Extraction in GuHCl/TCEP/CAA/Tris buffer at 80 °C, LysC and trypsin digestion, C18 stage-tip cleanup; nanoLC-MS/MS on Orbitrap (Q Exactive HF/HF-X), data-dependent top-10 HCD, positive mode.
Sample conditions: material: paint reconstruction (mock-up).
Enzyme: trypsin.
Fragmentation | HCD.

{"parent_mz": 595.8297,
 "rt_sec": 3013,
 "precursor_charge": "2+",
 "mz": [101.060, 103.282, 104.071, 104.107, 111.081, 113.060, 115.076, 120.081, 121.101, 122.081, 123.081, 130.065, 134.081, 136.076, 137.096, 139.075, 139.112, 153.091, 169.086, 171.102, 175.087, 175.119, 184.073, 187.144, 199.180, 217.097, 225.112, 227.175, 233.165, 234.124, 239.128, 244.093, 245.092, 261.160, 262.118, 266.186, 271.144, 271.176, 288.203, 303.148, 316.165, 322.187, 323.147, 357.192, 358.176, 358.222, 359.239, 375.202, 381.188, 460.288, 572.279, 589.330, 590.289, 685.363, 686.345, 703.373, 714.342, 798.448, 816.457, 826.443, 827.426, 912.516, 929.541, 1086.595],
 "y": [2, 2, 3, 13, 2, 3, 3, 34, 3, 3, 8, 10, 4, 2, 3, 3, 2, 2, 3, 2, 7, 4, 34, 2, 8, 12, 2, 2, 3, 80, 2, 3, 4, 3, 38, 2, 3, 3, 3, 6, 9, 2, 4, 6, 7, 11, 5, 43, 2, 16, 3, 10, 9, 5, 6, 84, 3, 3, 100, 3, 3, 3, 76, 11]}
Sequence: NFLINETARL
Confidence in the match: 99%
Next best: -
PTMs: none
Formula: C53H87N15O16
Error: -0.6 ppm
Backbone bonds with an ion: 7 of 9
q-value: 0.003
Observed mass: 1189.645 Da
Cleavage: one end was not made by the enzyme
Assigned peaks: y2 (288.203) | y3 (359.239) | y4 (460.288) | y5 (589.330) | y6 (703.373) | y7 (816.457) | y8 (929.541) | b2 (262.118) | b3 (375.202) | y2-NH3 (271.176) | y6-H2O (685.363) | y6-NH3 (686.345) | y7-H2O (798.448) | y8-NH3 (912.516) | b2-NH3 (245.092) | b3-H2O (357.192) | b3-NH3 (358.176) | b6-NH3 (714.342) | a2 (234.124) | int(LI-CO) (199.180) | int(LI) (227.175) | int(FL-CO) (233.165) | int(NE) (244.093) | int(FL) (261.160) | imm(F) (120.081)